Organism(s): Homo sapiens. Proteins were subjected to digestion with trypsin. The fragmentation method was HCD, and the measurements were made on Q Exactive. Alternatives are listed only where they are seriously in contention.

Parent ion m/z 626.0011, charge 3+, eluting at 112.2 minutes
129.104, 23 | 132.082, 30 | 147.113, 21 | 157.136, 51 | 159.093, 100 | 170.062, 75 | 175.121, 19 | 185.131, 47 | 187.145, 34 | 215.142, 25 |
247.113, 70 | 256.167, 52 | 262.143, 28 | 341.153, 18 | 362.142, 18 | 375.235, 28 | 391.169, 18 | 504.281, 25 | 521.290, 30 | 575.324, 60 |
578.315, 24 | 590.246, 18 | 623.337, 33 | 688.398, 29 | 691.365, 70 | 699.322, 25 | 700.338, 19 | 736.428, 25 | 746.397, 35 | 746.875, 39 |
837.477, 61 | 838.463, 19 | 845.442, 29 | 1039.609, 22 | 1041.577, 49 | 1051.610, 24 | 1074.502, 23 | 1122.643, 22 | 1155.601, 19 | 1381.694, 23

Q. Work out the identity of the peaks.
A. 159.093 (Imm-W) | 837.477 (y7) | 623.337 (y5) | 845.442 (y15^2+) | 262.143 (y2) | 504.281 (y4-18) | 736.428 (y6) | 1051.610 (y9) | 129.104 (y1-18) | 1122.643 (y10) | 147.113 (y1)

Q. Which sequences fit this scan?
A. WPEGHFATITLTFIDK
Probability correct: 0.99

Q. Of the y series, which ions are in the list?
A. y1, y2, y5, y6, y7, y9, y10 and y15.

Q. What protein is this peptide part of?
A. Activator of 90 kDa heat shock protein ATPase homolog 1 (AHSA1, O95433), residues 279 to 294.

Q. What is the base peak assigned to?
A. Ion: Imm-W. m/z: 159.093. Corresponds to the immonium ion of tryptophan.

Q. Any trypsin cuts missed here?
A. Missed sites: 0.